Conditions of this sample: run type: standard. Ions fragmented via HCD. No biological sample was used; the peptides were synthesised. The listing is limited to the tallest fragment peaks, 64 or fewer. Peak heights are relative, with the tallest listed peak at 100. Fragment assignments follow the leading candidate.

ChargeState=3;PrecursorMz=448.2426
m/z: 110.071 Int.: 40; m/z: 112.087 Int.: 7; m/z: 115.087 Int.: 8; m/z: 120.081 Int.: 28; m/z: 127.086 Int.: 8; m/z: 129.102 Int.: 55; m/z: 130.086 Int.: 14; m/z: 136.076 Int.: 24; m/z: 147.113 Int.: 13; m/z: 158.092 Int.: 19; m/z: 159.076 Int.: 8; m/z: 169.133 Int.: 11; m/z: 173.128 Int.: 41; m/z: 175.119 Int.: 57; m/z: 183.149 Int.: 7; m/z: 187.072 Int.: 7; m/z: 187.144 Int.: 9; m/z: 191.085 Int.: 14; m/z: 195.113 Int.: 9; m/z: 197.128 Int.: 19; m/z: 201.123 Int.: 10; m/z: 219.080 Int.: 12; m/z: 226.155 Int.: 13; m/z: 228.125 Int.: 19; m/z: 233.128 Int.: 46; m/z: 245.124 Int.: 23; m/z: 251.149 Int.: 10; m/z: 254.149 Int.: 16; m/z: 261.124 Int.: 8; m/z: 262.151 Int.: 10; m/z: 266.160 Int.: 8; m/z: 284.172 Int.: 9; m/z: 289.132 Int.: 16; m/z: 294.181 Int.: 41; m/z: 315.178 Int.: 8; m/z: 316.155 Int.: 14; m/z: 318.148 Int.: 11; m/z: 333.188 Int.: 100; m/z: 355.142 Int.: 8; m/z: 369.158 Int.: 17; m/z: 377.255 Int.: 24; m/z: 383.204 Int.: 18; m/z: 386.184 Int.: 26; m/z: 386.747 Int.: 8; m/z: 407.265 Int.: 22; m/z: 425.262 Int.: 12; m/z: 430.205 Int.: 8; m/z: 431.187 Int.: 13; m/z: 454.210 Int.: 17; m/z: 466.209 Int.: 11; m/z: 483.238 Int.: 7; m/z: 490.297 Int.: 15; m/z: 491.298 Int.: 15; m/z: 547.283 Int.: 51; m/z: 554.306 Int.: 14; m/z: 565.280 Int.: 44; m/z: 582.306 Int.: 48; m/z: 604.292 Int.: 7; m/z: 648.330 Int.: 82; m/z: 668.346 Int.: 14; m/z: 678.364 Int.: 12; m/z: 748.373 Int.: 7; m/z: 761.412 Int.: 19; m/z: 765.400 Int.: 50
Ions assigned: 112.087 is imm R-NH3, 158.092 is y1-NH3, 159.076 is internal AS, 169.133 is internal PV-CO, 173.128 is internal TV-CO, 175.119 is y1, 187.072 is internal DA, 195.113 is internal PP, 197.128 is internal PV, 201.123 is internal TV, 245.124 is y2-NH3, 262.151 is y2, 289.132 is b2, 294.181 is internal PPV, 315.178 is y3-H2O, 316.155 is y6-NH3 2+, 333.188 is y3, 355.142 is internal C(cam)PP, 369.158 is b3-NH3, 386.184 is b3, 407.265 is internal PPVI, 430.205 is y4-H2O, 431.187 is y4-NH3, 454.210 is internal C(cam)PPV, 466.209 is b4-NH3, 483.238 is b4, 547.283 is y5, 565.280 is b5-NH3, 582.306 is b5, 648.330 is y6, 678.364 is b6-NH3, 761.412 is y7
Peptide call: KC(cam)PPVITVDASR
Probability: 99%
PTMs: carbamidomethylation on C2 | Molecular formula: C57H99N17O18S | Calculated mass: 1341.7075 Da | Cleavages seen: 9 of 11 | Measured neutral mass: 1341.706 Da | Residues the ladder does not order: K1-C2, V8-D9